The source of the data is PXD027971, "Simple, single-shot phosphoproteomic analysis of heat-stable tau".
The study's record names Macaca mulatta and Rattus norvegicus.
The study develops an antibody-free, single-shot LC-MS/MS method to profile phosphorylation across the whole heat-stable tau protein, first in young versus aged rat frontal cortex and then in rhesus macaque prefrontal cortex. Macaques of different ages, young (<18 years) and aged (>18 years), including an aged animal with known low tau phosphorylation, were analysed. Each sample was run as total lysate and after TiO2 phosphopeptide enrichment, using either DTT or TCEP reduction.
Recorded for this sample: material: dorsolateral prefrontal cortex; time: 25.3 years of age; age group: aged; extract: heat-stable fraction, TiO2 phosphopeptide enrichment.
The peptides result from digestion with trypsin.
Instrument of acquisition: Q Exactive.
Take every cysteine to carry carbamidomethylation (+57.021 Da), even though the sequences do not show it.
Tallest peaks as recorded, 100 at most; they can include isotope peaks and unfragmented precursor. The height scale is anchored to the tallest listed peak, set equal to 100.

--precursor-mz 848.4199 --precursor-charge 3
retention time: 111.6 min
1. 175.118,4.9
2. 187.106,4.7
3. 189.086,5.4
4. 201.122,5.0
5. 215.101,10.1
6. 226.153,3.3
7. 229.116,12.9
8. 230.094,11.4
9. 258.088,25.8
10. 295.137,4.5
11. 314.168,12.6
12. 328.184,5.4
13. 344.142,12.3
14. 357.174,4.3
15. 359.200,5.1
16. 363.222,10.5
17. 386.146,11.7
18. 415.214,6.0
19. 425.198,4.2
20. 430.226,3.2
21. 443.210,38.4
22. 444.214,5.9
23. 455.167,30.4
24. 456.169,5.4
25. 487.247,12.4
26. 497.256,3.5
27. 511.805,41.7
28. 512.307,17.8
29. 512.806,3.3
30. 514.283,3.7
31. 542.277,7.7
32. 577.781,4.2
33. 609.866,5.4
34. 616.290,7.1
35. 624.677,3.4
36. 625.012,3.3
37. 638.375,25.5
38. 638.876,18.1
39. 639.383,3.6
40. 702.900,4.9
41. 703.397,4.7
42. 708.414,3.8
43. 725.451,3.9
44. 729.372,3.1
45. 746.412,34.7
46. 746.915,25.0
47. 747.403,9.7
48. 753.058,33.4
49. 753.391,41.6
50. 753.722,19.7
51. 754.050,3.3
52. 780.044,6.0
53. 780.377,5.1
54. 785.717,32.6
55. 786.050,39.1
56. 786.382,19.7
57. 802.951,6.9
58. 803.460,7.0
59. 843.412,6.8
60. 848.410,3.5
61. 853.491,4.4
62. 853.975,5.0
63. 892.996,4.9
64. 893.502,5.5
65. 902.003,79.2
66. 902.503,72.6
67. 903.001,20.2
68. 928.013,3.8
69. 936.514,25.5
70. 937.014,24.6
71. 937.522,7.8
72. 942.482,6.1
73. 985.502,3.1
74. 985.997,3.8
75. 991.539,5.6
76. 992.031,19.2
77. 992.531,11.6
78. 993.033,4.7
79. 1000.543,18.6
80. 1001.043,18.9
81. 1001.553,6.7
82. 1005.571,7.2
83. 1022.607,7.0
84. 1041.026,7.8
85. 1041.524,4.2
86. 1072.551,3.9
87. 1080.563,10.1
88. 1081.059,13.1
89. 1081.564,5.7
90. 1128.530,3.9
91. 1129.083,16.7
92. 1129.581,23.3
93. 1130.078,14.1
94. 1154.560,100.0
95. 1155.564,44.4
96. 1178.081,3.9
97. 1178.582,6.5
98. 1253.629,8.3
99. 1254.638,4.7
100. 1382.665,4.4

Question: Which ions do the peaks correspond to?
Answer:
y1: 175.118
y3: 359.200
y6^2: 363.222
y9: 1022.607
y9^2: 511.805
y11^2: 609.866
y12^2: 638.375
y13^2: 702.900
y14^2: 746.412
y15^2: 802.951
y17^2: 902.003
y18^2: 985.502
y21^2: 1178.081
y21^3: 785.717
b2: 189.086
y6-NH3: 708.414
y9-NH3: 1005.571
y17-H2O^2: 892.996
y18-H3PO4^2: 936.514
y19-H3PO4^2: 1000.543
y19-NH3^2: 1041.026
y20-H3PO4^2: 1080.563
y21-H3PO4^2: 1129.083
precursor^3: 848.410
PCQ internal: 386.146
y9^2 M+1: 512.307
y9^2 M+2: 512.806
y12^2 M+1: 638.876
y12^2 M+2: 639.383
y13^2 M+1: 703.397
y14^2 M+1: 746.915
y21^3 M+1: 786.050
y21^3 M+2: 786.382
y15^2 M+1: 803.460
y17-H2O^2 M+1: 893.502
y17^2 M+1: 902.503
y17^2 M+2: 903.001
y18-H3PO4^2 M+1: 937.014
y18-H3PO4^2 M+2: 937.522
y18^2 M+1: 985.997
y19-H3PO4^2 M+1: 1001.043
y19-H3PO4^2 M+2: 1001.553
y19-NH3^2 M+1: 1041.524
y20-H3PO4^2 M+1: 1081.059
y20-H3PO4^2 M+2: 1081.564
y21-H3PO4^2 M+1: 1129.581
y21-H3PO4^2 M+2: 1130.078
y21^2 M+1: 1178.582

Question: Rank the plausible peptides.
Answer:
1) TSPCQS(ph)PTISEGPVPSLPIRPSR | 0.98